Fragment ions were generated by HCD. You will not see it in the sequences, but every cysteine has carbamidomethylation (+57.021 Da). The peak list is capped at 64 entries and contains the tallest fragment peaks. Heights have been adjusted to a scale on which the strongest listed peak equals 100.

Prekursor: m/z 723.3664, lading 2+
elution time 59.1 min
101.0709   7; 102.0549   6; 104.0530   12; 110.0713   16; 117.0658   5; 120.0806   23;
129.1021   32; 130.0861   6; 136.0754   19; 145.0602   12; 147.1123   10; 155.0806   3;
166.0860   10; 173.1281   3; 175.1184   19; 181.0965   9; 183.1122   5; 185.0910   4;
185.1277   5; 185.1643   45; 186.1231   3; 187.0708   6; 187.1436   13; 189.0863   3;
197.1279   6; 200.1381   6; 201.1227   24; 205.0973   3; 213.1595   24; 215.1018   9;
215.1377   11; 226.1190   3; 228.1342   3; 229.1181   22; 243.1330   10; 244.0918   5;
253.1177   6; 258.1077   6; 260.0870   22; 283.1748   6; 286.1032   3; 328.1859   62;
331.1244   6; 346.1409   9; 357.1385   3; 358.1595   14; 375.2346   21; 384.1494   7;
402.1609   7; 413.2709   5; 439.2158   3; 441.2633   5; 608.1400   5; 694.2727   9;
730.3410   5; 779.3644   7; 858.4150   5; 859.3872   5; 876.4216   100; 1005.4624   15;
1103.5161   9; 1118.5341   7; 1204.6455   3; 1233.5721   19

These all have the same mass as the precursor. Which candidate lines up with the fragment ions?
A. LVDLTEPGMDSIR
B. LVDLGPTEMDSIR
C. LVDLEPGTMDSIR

Chosen: C (LVDLEPGTMDSIR). Match counts for b and y ions: 8 for A, 8 for B and 10 for C.

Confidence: very strong
Fragment annotation:
| m/z | ion |
|---|---|
| 175.1184 | y1 +R |
| 375.2346 | y3 +SI |
| 779.3644 | y7 |
| 876.4216 | y8 +P |
| 1005.4624 | y9 +E |
| 1118.5341 | y10 +L |
| 1233.5721 | y11 +D |
| 213.1595 | b2 +LV |
| 328.1859 | b3 +D |
| 441.2633 | b4 +L |
| 858.4150 | y8-H2O |
| 859.3872 | y8-NH3 |
| 185.1643 | a2 |
| 413.2709 | a4 |
| 155.0806 | int. PG |
| 173.1281 | int. SI-CO |
| 183.1122 | int. SI-H2O |
| 201.1227 | int. SI |
| 215.1018 | int. VD |
| 215.1377 | int. LE-CO |
| 229.1181 | int. DL |
| 243.1330 | int. LE |
| 358.1595 | int. DLE |
| 102.0549 | imm E |
| 104.0530 | imm M |